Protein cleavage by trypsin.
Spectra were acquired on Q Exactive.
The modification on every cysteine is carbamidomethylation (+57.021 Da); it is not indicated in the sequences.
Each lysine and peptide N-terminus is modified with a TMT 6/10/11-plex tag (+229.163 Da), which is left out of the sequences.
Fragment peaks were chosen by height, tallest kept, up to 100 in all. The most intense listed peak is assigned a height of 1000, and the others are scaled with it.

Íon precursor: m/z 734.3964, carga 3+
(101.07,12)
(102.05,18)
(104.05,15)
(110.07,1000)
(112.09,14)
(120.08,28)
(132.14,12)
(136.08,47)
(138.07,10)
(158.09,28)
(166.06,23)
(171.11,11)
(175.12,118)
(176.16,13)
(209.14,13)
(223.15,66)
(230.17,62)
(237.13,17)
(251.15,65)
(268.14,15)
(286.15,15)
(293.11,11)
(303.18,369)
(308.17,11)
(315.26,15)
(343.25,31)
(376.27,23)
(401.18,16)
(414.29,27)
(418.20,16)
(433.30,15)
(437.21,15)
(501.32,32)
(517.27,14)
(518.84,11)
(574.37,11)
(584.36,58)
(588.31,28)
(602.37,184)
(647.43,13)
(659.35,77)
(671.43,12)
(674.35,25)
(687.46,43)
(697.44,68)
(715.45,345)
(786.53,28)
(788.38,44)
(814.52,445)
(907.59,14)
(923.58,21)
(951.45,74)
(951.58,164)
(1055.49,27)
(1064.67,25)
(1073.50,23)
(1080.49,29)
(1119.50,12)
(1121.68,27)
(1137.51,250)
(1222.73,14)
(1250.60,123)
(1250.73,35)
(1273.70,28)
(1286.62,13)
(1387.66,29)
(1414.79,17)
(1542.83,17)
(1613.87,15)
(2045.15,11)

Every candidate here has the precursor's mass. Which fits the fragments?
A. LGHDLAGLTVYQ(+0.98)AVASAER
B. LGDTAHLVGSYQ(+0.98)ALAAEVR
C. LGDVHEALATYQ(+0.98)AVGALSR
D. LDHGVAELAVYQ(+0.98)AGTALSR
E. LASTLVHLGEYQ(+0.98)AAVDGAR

The answer is E.

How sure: 99%
Ions assigned:
102.05,imm(E)
110.07,imm(H)
112.09,imm(R-NH3)
136.08,imm(Y)
158.09,y1-NH3
171.11,internal LG
175.12,y1
209.14,internal VH-CO
223.15,internal HL-CO
230.17,intact tag
237.13,internal VH
251.15,internal HL
286.15,y3-NH3
293.11,internal EY
303.18,y3
308.17,internal HLG
315.26,a1
343.25,b1
401.18,y4-NH3
414.29,b2
418.20,y4
437.21,internal HLGE
501.32,b3
517.27,y5
574.37,a4
584.36,b4-H2O
588.31,y6
602.37,b4
659.35,y7
687.46,a5
697.44,b5-H2O
715.45,b5
786.53,a6
788.38,y8
814.52,b6
923.58,a7
951.45,y9
951.58,b7
1064.67,b8
1080.49,y10
1119.50,y11-H2O
1121.68,b9
1137.51,y11
1222.73,a10
1250.60,y12
1250.73,b10
1387.66,y13
1542.83,b12
1613.87,b13